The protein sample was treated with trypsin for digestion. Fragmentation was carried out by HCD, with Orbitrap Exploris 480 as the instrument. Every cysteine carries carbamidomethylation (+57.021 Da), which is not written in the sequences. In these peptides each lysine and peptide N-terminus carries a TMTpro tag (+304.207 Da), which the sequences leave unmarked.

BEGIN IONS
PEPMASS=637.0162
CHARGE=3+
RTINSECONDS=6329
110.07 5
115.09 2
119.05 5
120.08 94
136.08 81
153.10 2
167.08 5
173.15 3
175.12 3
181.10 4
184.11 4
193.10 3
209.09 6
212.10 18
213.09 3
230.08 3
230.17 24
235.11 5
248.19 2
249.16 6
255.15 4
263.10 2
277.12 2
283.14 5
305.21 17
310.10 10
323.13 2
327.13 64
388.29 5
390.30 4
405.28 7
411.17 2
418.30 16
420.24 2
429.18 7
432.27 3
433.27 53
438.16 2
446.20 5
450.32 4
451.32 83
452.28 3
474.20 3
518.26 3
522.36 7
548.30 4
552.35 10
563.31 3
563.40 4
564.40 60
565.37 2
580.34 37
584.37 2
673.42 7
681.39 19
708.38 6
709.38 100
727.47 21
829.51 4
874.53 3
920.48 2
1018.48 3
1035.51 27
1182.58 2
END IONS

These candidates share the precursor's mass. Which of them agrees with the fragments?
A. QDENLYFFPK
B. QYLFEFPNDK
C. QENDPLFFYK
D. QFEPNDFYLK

Answer: D (QFEPNDFYLK).

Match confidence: 0.99
Annotated peaks: 120.08 F immonium, 136.08 Y immonium, 184.11 internal-PN-CO, 212.10 internal-PN, 230.08 internal-ND, 235.11 internal-DF-CO, 263.10 internal-DF, 277.12 internal-FE, 305.21 cleaved tag, 327.13 internal-PND, 405.28 a1, 433.27 b1, 451.32 y1, 474.20 internal-PNDF, 552.35 a2, 563.31 b2-NH3, 564.40 y2, 580.34 b2, 681.39 a3, 709.38 b3, 727.47 y3, 874.53 y4, 920.48 b5, 1018.48 b6-NH3, 1035.51 b6, 1182.58 b7